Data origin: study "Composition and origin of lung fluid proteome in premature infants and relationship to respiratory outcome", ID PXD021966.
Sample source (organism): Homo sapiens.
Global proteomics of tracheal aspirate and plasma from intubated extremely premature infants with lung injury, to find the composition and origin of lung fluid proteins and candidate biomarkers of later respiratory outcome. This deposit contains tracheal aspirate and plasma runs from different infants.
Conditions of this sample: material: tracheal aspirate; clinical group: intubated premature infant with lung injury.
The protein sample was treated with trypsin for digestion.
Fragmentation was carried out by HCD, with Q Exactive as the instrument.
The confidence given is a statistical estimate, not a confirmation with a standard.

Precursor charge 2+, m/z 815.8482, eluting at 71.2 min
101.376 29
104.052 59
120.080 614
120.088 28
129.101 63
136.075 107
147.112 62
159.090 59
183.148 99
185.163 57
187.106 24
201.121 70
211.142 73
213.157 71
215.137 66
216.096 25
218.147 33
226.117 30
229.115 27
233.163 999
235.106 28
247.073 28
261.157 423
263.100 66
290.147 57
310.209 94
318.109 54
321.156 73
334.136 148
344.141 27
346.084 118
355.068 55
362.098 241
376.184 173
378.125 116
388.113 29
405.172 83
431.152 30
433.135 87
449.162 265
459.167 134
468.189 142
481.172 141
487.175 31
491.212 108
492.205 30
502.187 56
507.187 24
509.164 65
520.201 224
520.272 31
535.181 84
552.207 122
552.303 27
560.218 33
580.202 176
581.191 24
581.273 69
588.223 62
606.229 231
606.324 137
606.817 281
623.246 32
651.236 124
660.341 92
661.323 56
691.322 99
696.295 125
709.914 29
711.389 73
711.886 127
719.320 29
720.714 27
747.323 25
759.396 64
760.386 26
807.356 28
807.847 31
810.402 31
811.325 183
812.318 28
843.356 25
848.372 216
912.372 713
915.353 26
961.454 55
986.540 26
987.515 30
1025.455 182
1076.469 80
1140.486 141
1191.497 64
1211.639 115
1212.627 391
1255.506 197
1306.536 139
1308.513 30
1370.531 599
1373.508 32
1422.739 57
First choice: FLDDDITDDIM(+15.99)CAK
Confidence: confident
Elemental formula: C68H107N15O27S2 | Precursor mass error: -5.1 ppm | Bond coverage: 12 of 13 | Source protein: Alpha-lactalbumin (LALBA, P00709) | Location: 99-112 | Organism: Homo sapiens | Residues whose order the peaks leave open: F1-L2
Peaks accounted for: {"imm. M": 104.052, "imm. F": 120.080, "y(1)-18": 129.101, "y(1)": 147.112, "y(2)-17": 201.121, "internal-IT": 215.137, "y(2)": 218.147, "internal-LD": 229.115, "a(2)": 233.163, "b(2)": 261.157, "y(3)": 321.156, "internal-LDD": 344.141, "internal-DDD": 346.084, "b(3)": 376.184, "internal-LDDD": 459.167, "y(4)": 468.189, "b(4)": 491.212, "y(5)": 581.273, "b(5)-18": 588.223, "b(5)": 606.229, "a(6)": 691.322, "y(6)": 696.295, "b(6)": 719.320, "y(7)-64": 747.323, "y(7)": 811.325, "y(8)-64": 848.372, "y(8)": 912.372, "y(9)-64": 961.454, "y(9)": 1025.455, "y(10)": 1140.486, "y(11)": 1255.506, "y(12)-64": 1306.536, "y(12)": 1370.531}